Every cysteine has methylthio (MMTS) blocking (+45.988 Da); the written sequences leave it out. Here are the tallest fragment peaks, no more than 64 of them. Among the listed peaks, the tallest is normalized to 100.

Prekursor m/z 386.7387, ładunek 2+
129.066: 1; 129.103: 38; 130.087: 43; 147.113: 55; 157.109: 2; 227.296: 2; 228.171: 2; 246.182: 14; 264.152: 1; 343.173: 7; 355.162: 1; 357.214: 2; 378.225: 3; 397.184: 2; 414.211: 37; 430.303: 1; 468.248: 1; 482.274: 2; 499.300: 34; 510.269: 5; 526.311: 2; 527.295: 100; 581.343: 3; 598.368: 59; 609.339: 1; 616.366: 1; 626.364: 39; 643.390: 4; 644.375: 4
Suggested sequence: RGEALVK, 99%
Chemical formula: C33H61N11O10
Cleavages seen: 5 of 6
Order taken from the database: G2-E3
Peak assignments: 147.113 [y1] | 246.182 [y2] | 430.303 [y4] | 616.366 [y6] | 343.173 [b3] | 414.211 [b4] | 527.295 [b5] | 264.152 [b5^2] | 626.364 [b6] | 129.103 [y1-H2O] | 130.087 [y1-NH3] | 228.171 [y2-H2O] | 397.184 [b4-NH3] | 510.269 [b5-NH3] | 609.339 [b6-NH3] | 499.300 [a5] | 598.368 [a6] | 378.225 [parent-NH3^2]

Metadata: Source organism: Arabidopsis thaliana. The sample: strain: Col-0; material: seedlings, 7-day-old; extract: streptavidin pull-down of biotinylated proteins, on-bead trypsin digest. Proteins were cut into peptides with trypsin. These are HCD spectra acquired on Orbitrap Exploris 480.